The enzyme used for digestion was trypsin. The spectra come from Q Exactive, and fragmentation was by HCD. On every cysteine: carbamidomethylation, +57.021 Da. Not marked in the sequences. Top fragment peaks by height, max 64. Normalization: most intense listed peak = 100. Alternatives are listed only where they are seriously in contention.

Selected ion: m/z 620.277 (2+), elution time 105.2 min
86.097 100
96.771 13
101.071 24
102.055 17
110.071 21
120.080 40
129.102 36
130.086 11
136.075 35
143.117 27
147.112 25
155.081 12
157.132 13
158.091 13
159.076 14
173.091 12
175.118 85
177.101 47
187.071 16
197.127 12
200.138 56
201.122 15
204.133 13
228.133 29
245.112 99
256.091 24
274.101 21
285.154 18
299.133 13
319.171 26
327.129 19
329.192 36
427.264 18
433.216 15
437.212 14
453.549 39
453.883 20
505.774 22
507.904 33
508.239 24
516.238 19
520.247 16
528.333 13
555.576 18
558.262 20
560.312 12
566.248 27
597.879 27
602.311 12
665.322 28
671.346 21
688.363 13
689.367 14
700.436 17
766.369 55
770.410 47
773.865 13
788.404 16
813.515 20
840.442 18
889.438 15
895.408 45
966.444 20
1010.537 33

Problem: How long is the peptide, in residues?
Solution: A total of 11 residues.

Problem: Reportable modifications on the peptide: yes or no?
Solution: No, none to report.

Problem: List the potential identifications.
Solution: GDTAETVEFDR, 99%

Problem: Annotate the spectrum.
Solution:
175.118 y1
766.369 y6
895.408 y7
120.080 imm(F)
665.322 y5
566.248 y4
256.091 b3-H2O
274.101 b3
966.444 y8
327.129 b4-H2O
102.055 imm(E)
437.212 y3
158.091 y1-NH3

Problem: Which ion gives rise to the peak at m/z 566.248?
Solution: Peak at m/z 566.248, assigned y4: the last 4 residues (EFDR), charge 1+.

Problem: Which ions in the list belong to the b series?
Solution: b3.

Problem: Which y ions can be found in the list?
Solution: y1, y3, y4, y5, y6, y7 and y8.

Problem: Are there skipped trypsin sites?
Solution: None were missed.